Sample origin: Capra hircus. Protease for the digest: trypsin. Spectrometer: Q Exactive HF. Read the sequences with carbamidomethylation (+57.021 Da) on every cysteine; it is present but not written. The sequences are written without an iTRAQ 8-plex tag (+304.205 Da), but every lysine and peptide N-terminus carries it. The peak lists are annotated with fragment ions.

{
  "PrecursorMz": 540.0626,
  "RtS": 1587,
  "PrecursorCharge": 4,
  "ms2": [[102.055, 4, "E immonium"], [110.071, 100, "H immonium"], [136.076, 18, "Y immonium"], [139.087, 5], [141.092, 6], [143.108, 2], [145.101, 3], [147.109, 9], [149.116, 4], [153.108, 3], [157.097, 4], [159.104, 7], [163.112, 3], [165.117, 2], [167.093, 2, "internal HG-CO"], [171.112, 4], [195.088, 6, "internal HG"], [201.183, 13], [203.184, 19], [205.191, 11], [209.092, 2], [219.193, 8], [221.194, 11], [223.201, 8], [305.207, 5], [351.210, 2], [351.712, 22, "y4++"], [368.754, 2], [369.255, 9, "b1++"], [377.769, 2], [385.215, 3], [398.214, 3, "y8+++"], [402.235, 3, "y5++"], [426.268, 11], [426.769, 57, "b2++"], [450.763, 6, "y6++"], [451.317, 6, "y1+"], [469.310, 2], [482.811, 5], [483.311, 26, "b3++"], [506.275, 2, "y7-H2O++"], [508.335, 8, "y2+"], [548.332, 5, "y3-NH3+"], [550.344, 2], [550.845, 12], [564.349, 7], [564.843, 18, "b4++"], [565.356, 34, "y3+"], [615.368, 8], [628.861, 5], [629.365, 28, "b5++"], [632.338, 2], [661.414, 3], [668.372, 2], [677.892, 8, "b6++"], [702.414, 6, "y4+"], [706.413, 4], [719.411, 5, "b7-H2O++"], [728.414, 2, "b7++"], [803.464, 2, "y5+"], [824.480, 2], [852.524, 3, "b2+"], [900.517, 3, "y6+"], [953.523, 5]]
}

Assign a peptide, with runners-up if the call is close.
KDLYEPTHGGK
ID confidence: 99%

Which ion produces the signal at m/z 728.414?
m/z 728.414 is labelled b7++, which refers to the first 7 residues (KDLYEPT), charge 2+.

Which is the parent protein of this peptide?
Uncharacterized protein (A0A8C2R5Z9), residues 571 to 581 (not unique: other genes encoding it, 3).

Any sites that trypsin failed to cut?
Cleavage was missed after K1, for a total of 1.

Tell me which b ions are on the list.
b1, b2, b3, b4, b5, b6 and b7.